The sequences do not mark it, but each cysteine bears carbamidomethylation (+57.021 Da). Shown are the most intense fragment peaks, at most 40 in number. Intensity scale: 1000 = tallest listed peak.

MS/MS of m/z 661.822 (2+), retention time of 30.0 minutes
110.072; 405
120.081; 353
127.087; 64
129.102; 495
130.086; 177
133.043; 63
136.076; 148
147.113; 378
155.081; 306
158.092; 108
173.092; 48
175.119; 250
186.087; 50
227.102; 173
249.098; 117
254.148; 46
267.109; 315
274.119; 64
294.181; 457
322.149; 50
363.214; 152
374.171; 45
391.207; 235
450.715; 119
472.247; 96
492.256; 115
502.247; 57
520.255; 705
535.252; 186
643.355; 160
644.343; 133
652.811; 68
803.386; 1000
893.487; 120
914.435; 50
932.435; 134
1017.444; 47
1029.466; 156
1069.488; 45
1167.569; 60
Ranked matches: {"PGVHEPGEPEFK": "99%"}
Mods: none | Calculated mass: 1321.6303 Da | Backbone bonds with an ion: 7 of 11 | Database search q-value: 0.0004 | Precursor neutral mass: 1321.629 Da | Cleavage: one end was not made by the enzyme | Residues the ladder does not order: P1-G2, P6-P9
Ions assigned:
147.11  y1 +K
294.18  y2 +F
803.39  y7
932.44  y8 +E
1069.49  y9 +H
535.25  y9++
155.08  b2 +PG
254.15  b3 +V
391.21  b4 +H
520.26  b5 +E
450.72  b9++
1029.47  b10 +E
129.10  y1-H2O
130.09  y1-NH3
914.44  y8-H2O
502.25  b5-H2O
127.09  a2
363.21  a4
492.26  a5
652.81  prec-H2O++
227.10  EP internal
249.10  HE-H2O internal
267.11  HE internal
374.17  PEF internal
110.07  Imm-H
120.08  Imm-F

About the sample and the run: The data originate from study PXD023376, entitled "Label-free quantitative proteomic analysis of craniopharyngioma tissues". Taxonomy: Homo sapiens. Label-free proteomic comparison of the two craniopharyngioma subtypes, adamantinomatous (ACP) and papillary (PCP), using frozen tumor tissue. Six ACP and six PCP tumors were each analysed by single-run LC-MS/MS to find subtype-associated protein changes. Experimental condition: material: tumor tissue; clinical group: adamantinomatous craniopharyngioma. The protease used was trypsin. These are HCD spectra acquired on Q Exactive Plus.